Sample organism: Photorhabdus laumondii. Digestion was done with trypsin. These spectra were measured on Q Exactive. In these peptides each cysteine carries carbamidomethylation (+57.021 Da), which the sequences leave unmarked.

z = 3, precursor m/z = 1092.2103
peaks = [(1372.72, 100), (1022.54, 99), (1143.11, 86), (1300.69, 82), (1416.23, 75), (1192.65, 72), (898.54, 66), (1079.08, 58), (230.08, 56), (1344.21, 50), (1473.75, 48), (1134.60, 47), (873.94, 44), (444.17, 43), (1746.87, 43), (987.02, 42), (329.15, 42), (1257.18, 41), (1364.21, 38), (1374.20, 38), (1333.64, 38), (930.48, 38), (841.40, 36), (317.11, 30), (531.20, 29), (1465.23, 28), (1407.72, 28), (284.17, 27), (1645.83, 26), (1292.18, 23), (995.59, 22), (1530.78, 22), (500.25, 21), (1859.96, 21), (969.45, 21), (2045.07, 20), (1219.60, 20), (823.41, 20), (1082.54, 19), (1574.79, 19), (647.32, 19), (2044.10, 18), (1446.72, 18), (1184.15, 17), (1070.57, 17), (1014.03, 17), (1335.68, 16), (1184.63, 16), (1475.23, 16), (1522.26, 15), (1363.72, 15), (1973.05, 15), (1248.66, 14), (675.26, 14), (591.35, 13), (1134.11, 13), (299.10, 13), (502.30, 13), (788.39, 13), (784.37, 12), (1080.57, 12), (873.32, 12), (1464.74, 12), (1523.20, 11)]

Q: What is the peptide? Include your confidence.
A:
1. DVNDSGSSEVQIALLTAQINHLQGHFSEHK - 99%

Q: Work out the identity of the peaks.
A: 284.17 (y2+ +HK), 500.25 (y4+ +SE), 647.32 (y5+ +F), 784.37 (y6+ +H), 841.40 (y7+ +G), 969.45 (y8+ +Q), 1082.54 (y9+ +L), 1219.60 (y10+ +H), 1333.64 (y11+ +N), 1446.72 (y12+ +I), 1574.79 (y13+ +Q), 1645.83 (y14+ +A), 823.41 (y14++), 1746.87 (y15+ +T), 873.94 (y15++), 1859.96 (y16+ +L), 930.48 (y16++), 1973.05 (y17+ +L), 987.02 (y17++), 2044.10 (y18+ +A), 1022.54 (y18++), 1079.08 (y19++ +I), 1143.11 (y20++ +Q), 1192.65 (y21++ +V), 1257.18 (y22++ +E), 1300.69 (y23++ +S), 1344.21 (y24++ +S), 1372.72 (y25++ +G), 1416.23 (y26++ +S), 1473.75 (y27++ +D), 1530.78 (y28++ +N), 329.15 (b3+ +DVN), 444.17 (b4+ +D), 531.20 (b5+ +S), 675.26 (b7+ +GS), 1014.03 (y18-NH3++), 1070.57 (y19-NH3++), 1134.11 (y20-H2O++), 1134.60 (y20-NH3++), 1184.15 (y21-NH3++), 1248.66 (y22-NH3++), 1292.18 (y23-NH3++), 1335.68 (y24-NH3++), 1363.72 (y25-H2O++), 1364.21 (y25-NH3++), 1407.72 (y26-NH3++), 1464.74 (y27-H2O++), 1465.23 (y27-NH3++), 1522.26 (y28-NH3++), 873.32 (b9-H2O+), 230.08 (ND internal), 299.10 (NDS-H2O internal), 317.11 (NDS internal), 1184.63 (y21-NH3++ isotope), 2045.07 (y18+ isotope)

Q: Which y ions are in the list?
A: y2, y4, y5, y6, y7, y8, y9, y10, y11, y12, y13, y14, y15, y16, y17, y18, y19, y20, y21, y22, y23, y24, y25, y26, y27 and y28.

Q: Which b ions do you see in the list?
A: b3, b4, b5 and b7.

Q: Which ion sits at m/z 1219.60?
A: The ion y10+ gives the peak at m/z 1219.60; it corresponds to the last 10 residues (HLQGHFSEHK), charge 1+.